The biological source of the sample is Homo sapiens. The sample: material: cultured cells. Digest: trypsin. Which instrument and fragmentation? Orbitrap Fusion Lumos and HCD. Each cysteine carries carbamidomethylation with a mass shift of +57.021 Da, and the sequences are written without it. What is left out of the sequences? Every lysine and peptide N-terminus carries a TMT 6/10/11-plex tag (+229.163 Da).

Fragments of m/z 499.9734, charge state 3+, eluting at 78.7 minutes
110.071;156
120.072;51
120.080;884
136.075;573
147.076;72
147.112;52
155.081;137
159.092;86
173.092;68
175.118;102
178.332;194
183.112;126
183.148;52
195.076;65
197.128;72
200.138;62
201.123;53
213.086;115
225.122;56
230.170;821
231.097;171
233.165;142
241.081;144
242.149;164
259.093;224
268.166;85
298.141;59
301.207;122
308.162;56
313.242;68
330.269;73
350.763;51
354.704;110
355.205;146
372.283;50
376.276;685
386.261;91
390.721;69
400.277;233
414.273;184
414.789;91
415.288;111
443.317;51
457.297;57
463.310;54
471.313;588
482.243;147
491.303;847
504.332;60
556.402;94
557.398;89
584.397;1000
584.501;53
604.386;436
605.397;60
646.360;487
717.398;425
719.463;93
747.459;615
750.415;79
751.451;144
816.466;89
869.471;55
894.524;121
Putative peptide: AVALYFIDK, 99%
Elemental formula: C67[13C]8H118N12[15N]2O17
Precursor error: -1.7 ppm
Intensity explained: 59%
Bond coverage: 8 of 8
Measured neutral mass: 1496.898 Da
Annotation: 120.080 imm F, 136.075 imm Y, 230.170 whole tag, 301.207 b1, 372.283 a2, 376.276 y1, 400.277 b2, 443.317 a3, 471.313 b3, 491.303 y2, 556.402 a4, 584.397 b4, 604.386 y3, 719.463 a5, 747.459 b5, 751.451 y4, 894.524 b6